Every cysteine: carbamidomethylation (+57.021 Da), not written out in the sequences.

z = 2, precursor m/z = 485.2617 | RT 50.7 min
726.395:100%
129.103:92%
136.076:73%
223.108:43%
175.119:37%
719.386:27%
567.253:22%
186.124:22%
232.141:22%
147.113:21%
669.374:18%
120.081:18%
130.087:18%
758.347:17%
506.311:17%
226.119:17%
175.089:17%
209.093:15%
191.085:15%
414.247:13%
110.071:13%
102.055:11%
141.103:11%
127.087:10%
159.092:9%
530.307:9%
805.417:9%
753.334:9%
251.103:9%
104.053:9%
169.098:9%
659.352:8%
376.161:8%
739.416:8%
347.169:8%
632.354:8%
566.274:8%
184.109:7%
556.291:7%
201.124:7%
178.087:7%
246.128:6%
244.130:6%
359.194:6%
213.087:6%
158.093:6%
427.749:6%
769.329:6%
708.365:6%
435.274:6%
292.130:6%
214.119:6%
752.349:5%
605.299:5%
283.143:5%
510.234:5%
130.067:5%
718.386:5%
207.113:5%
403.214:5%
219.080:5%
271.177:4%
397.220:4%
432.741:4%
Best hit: DKGYAFIR - almost certain
Molecular formula: C45H68N12O12
Theoretical neutral mass: 968.5080 Da
Matched intensity: 34%
Bond coverage: 6 of 7
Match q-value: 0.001
Neutral mass: 968.509 Da
Explained peaks:
- F immonium, 120.081
- Y immonium, 136.076
- y(1)-NH3, 158.093
- y(1), 175.119
- b(2)-H2O, 226.119
- b(2), 244.130
- y(2)-NH3, 271.177
- b(3)-H2O, 283.143
- internal GYA, 292.130
- y(7) 2+, 427.749
- y(3), 435.274
- y(4), 506.311
- y(5), 669.374
- y(6), 726.395

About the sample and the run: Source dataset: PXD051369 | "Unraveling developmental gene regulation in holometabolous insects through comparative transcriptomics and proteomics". Species: Bombyx mori. Sample details: material: whole animal; time: pupa, day 3 post-pupation; stage: pupa. For digestion, trypsin was used. Instrument: Orbitrap Exploris 480 (fragmentation by HCD).